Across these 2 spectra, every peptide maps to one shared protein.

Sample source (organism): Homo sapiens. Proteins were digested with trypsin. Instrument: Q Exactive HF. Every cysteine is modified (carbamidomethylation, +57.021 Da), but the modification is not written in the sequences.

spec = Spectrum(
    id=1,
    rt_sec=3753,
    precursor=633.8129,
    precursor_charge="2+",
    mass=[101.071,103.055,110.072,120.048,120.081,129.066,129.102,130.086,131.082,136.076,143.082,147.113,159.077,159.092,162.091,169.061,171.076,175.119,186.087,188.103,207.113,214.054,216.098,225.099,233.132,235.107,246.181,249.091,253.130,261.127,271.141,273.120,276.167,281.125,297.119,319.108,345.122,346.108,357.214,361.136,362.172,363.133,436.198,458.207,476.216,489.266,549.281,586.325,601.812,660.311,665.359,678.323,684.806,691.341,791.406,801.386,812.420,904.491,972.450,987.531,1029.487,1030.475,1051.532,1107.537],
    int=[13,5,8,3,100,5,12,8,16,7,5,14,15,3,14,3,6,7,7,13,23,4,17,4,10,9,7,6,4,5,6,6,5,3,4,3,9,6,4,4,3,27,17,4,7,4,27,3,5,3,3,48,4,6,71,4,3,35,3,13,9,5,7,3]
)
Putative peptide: NTM[Oxidation]ILEICTR
Conf.: almost certain, 99%
Peak identities: 175.119 y1, 276.167 y2, 436.198 y3, 549.281 y4, 678.323 y5, 791.406 y6, 904.491 y7, 1051.532 y8, 216.098 b2, 363.133 b3, 476.216 b4, 660.311 y5-H2O, 987.531 y8-CH4SO, 345.122 b3-H2O, 346.108 b3-NH3, 458.207 b4-H2O, 188.103 a2, 601.812 p-CH4SO²⁺, 233.132 M[Oxidation]I-CO internal, 249.091 TM[Oxidation] internal, 261.127 M[Oxidation]I internal, 362.172 TM[Oxidation]I internal

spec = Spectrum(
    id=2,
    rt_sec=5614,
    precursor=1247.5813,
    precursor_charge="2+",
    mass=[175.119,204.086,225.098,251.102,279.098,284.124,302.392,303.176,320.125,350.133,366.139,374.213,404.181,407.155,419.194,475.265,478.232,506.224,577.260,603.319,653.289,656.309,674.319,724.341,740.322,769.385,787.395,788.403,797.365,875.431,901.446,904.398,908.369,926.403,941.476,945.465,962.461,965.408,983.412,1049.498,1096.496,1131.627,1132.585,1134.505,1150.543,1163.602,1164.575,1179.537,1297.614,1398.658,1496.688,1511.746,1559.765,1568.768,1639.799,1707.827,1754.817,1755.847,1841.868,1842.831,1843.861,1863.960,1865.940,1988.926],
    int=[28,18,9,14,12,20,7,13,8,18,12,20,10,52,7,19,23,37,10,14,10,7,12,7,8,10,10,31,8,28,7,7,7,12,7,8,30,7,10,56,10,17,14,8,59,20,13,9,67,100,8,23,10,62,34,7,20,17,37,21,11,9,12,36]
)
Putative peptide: DYAGVFSDAGLTFTSSSGQQTAQR
Conf.: almost certain, 99%
Peak identities: 175.119 y1, 303.176 y2, 374.213 y3, 475.265 y4, 603.319 y5, 788.403 y7, 875.431 y8, 962.461 y9, 1049.498 y10, 1150.543 y11, 1297.614 y12, 1398.658 y13, 1511.746 y14, 1568.768 y15, 1639.799 y16, 1754.817 y17, 1841.868 y18, 1988.926 y19, 279.098 b2, 350.133 b3, 407.155 b4, 506.224 b5, 653.289 b6, 740.322 b7, 926.403 b9, 983.412 b10, 1096.496 b11, 908.369 b9-H2O, 965.408 b10-H2O, 1179.537 b12-H2O, 251.102 a2, 478.232 a5

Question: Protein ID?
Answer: Complement C3 (C3, P01024).